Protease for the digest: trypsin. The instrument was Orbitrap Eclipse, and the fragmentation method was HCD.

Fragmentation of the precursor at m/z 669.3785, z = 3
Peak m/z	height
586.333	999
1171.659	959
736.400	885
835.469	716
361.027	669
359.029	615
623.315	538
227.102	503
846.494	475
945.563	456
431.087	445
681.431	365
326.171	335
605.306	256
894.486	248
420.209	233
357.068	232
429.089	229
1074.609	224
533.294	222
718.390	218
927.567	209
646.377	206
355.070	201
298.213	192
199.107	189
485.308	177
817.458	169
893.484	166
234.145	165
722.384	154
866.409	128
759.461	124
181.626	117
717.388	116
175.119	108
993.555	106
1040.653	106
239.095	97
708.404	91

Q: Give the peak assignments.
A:
234.145  y2 +SK
420.209  y4 +GE
533.294  y5 +L
646.377  y6 +L
759.461  y7 +L
846.494  y8 +S
945.563  y9 +V
1074.609  y10 +E
1171.659  y11 +P
586.333  y11 2+
623.315  b6
736.400  b7 +L
835.469  b8 +V
605.306  b6-H2O
718.390  b7-H2O
817.458  b8-H2O
708.404  a7
199.107  int PE-CO
227.102  int PE
326.171  int VPE

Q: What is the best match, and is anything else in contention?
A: {"GHDITVLVPEVSLLLGESK": "very strong, 99%"}

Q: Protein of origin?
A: UDP-glucuronosyltransferase (LOC100755423, A0A8C2L8W6), residues 55 to 73.

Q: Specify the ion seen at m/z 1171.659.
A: m/z 1171.659 = y11; the last 11 residues (PEVSLLLGESK), charge 1+.

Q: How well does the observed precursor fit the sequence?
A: The calculated m/z comes out at 669.3771, for an error of +2.0 ppm.